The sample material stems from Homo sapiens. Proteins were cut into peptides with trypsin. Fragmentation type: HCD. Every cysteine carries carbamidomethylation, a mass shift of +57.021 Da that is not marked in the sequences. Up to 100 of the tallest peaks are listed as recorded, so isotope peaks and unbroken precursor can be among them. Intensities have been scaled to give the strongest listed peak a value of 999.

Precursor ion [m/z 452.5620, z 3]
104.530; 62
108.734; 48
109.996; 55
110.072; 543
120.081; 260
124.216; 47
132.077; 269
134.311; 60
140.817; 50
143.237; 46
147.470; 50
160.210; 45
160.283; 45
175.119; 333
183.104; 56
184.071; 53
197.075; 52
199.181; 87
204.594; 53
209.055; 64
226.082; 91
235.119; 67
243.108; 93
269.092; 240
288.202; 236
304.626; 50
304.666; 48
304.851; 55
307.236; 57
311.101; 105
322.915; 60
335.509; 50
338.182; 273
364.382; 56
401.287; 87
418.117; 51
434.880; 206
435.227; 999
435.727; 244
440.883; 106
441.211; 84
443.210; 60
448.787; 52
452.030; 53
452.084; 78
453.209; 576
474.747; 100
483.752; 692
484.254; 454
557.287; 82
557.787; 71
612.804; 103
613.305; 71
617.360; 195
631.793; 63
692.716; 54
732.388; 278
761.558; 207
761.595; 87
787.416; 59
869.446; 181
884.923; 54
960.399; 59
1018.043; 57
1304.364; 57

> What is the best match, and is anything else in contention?
NQFPHDSEIIR
P(correct): 0.99
Other possibilities: none

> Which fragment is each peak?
[(110.072, "H immonium"), (120.081, "F immonium"), (175.119, "y1"), (226.082, "b2-NH3"), (235.119, "internal-PH"), (243.108, "b2"), (288.202, "y2"), (401.287, "y3"), (435.227, "y7++"), (435.727, "y7++ iso1"), (474.747, "y8-H2O++"), (483.752, "y8++"), (484.254, "y8++ iso1"), (557.287, "y9++"), (557.787, "y9++ iso1"), (612.804, "y10-NH3++"), (613.305, "y10-NH3++ iso1"), (617.360, "y5"), (732.388, "y6"), (869.446, "y7")]

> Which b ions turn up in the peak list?
b2.

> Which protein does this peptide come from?
Zinc fingers and homeoboxes protein 1 (ZHX1, Q9UKY1), residues 486 to 496.

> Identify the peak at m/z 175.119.
The m/z 175.119 peak is y1, meaning the last residue (R), charge 1+.